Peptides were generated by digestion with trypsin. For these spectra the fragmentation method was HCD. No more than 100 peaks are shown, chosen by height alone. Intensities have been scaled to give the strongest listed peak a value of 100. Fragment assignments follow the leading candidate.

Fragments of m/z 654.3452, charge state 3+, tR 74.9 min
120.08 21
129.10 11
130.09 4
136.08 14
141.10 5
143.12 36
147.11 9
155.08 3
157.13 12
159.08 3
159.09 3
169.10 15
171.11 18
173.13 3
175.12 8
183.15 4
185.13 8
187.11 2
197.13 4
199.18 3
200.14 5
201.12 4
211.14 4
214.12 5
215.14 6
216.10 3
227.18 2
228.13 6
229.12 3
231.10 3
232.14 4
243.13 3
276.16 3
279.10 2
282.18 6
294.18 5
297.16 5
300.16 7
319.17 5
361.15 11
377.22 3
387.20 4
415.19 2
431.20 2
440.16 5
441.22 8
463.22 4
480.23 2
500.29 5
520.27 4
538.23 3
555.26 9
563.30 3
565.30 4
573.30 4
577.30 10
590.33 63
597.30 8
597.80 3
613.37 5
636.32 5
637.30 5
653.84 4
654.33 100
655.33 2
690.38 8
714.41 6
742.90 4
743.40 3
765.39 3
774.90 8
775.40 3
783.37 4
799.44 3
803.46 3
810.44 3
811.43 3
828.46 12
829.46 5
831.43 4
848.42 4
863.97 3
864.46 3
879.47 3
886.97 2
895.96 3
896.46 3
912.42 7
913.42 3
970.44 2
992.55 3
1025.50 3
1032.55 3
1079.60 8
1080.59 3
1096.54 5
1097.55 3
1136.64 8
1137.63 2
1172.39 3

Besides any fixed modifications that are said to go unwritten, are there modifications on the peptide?
Yes. What should be reported: oxidation on M6.

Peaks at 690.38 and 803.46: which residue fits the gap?
Gap: 113.08 | Match: leucine or isoleucine (L/I) | Residue mass: 113.08

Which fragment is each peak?
147.11 y1 +K, 276.16 y2 +E, 520.27 y4 +PF, 577.30 y5 +G, 690.38 y6 +L, 803.46 y7 +L, 1079.60 y9 +YL, 1136.64 y10 +G, 774.90 y14(2+), 831.43 y15(2+) +I, 895.96 y16(2+) +E, 171.11 b2 +GL, 300.16 b3 +E, 636.32 b12(2+), 129.10 y1-H2O, 130.09 y1-NH3, 742.90 y14-CH4SO(2+), 799.44 y15-CH4SO(2+), 863.97 y16-CH4SO(2+), 886.97 y16-H2O(2+), 143.12 a2, 431.20 int GPFE, 120.08 imm F, 136.08 imm Y, 743.40 y14-CH4SO(2+) isotope, 896.46 y16(2+) isotope

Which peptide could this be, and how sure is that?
{"GLEIGM[Oxidation]AHGYLLLGPFEK": 0.98}

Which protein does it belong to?
Photosystem I reaction center subunit XI (psaL, A0A0R6M949, Undaria pinnatifida), residues 47 to 64; it is shared, with other genes numbering 1.

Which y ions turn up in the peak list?
y1, y2, y4, y5, y6, y7, y9, y10, y14, y15 and y16.

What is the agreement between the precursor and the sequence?
From the calculated m/z, 654.3449, an error of +0.5 ppm follows.

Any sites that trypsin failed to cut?
No.